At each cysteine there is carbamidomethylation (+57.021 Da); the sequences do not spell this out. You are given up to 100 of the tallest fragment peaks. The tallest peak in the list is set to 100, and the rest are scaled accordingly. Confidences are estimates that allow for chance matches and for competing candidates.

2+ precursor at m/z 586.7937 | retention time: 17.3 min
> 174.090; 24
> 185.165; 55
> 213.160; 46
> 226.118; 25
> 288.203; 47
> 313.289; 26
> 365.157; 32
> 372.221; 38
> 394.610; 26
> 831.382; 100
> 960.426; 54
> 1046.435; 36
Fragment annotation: a2 at 185.165; b2 at 213.160; y2 at 288.203; y7 at 831.382; y8 at 960.426
Interpretation: LVEPEDSDIR
Confidence: good
Formula: C49H81N13O20
Calculated monoisotopic mass: 1171.5721 Da
Error: +0.7 ppm
Explained intensity: 59%
Bonds covered: 3 of 9
From protein: Root phototropism protein 2 (LOC104226740, A0A1U7WIK7)
Location: 241-250
Residues whose order the peaks leave open: L1-V2, P4-D8, I9-R10

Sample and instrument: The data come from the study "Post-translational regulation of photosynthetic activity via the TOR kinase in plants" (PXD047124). Sample origin: Nicotiana benthamiana. Experimental condition: material: leaf; treatment: biotin labelling; extract: streptavidin enrichment of biotinylated proteins. Proteolytic enzyme: trypsin. The measurements used Q Exactive as the mass spectrometer and HCD for fragmentation.